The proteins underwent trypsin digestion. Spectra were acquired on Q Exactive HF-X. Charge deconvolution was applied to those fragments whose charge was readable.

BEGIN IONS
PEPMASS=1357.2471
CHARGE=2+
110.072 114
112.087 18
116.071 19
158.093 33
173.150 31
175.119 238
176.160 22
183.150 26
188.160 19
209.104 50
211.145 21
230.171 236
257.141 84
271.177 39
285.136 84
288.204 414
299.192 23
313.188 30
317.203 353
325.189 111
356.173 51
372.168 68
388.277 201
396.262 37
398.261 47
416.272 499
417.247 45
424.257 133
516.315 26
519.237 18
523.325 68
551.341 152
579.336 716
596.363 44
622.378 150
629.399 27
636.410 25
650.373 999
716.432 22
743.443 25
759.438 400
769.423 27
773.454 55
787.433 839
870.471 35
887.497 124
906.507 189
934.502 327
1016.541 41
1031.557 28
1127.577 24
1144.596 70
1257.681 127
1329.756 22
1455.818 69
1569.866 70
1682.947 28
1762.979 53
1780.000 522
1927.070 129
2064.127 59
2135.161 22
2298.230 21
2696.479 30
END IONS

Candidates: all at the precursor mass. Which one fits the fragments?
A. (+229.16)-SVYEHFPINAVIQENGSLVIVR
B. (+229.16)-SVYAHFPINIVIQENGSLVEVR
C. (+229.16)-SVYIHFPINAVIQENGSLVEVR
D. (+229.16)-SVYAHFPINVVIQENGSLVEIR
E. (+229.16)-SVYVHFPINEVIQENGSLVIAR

D, sequence (+229.16)-SVYAHFPINVVIQENGSLVEIR.

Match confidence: 99%
Assignments: 110.07 is imm H | 112.09 is imm R-NH3 | 158.09 is y1-NH3 | 175.12 is y1 | 183.15 is int. PI-CO | 209.10 is int. AH | 211.15 is int. PI | 230.17 is whole tag | 257.14 is int. HF-CO | 271.18 is y2-NH3 | 285.14 is int. HF | 288.20 is y2 | 313.19 is int. NVV | 317.20 is b1 | 325.19 is int. PIN | 356.17 is int. AHF | 372.17 is int. YAH | 388.28 is a2 | 398.26 is b2-H2O | 416.27 is b2 | 417.25 is y3 | 424.26 is int. PINV | 516.32 is y4 | 519.24 is int. YAHF | 523.33 is int. PINVV | 551.34 is a3 | 579.34 is b3 | 622.38 is a4 | 629.40 is y5 | 636.41 is int. PINVVI | 650.37 is b4 | 716.43 is y6 | 759.44 is a5 | 769.42 is b5-H2O | 773.45 is y7 | 787.43 is b5 | 870.47 is y8-NH3 | 887.50 is y8 | 906.51 is a6 | 934.50 is b6 | 1016.54 is y9 | 1031.56 is b7 | 1127.58 is y10-NH3 | 1144.60 is y10 | 1257.68 is y11 | 1455.82 is y13 | 1569.87 is y14 | 1682.95 is y15 | 1762.98 is y16-NH3 | 1780.00 is y16 | 1927.07 is y17 | 2064.13 is y18 | 2135.16 is y19 | 2298.23 is y20